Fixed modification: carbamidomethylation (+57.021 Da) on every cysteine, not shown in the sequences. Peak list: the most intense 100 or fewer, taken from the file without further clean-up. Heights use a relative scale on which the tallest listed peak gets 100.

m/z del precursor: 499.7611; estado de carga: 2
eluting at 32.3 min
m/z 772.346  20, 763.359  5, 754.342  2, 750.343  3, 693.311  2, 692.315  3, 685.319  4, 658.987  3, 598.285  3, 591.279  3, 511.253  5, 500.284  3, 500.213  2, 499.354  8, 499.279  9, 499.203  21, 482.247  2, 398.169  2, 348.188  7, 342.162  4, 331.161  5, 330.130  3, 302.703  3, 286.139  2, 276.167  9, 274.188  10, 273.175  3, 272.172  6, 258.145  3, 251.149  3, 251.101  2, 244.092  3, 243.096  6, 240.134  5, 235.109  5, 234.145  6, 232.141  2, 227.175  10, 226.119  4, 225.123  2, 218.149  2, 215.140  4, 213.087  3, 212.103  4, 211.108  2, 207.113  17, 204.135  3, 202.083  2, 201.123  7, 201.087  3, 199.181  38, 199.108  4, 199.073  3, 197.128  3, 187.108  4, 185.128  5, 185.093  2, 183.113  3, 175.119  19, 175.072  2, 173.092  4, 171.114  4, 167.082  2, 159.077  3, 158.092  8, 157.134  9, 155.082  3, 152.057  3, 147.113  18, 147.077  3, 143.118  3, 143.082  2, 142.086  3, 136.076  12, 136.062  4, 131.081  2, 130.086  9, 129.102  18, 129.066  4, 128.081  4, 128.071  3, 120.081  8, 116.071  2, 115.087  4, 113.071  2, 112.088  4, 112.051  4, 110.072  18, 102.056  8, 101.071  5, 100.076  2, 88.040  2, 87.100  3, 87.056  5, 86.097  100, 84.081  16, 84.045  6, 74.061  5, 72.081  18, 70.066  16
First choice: LLSSSYNSK, probability 0.99
Mods: none; Elemental formula: C43H71N11O16; Calculated mass: 997.5080 Da; Share of listed intensity explained: 41%; Backbone bonds with an ion: 7 of 8; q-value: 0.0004; Protein match: Histidine acid phosphatase (pho-14, O17373); Position in protein: 116-124; Taxon: Caenorhabditis elegans; Order taken from the database: none
Peak labels:
| m/z | ion |
|---|---|
| 84.081 | imm. K-NH3 |
| 86.097 | imm. L/I |
| 87.056 | imm. N |
| 87.100 | imm. L/I 13C |
| 129.102 | y_1-H2O+ |
| 130.086 | y_1-NH3+ |
| 136.076 | imm. Y |
| 147.113 | y_1+ |
| 199.181 | a_2+ |
| 227.175 | b_2+ |
| 234.145 | y_2+ |
| 331.161 | y_3-NH3+ |
| 348.188 | y_3+ |
| 511.253 | y_4+ |
| 598.285 | y_5+ |
| 685.319 | y_6+ |
| 754.342 | y_7-H2O+ |
| 772.346 | y_7+ |

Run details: Species in the dataset: Caenorhabditis elegans and Homo sapiens. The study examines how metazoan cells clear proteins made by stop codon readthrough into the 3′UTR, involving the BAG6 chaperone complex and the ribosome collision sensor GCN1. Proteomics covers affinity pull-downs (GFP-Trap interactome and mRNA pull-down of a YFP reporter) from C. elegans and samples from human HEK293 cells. Proteins were digested with trypsin. Fragmentation by HCD; spectra measured on Q Exactive HF.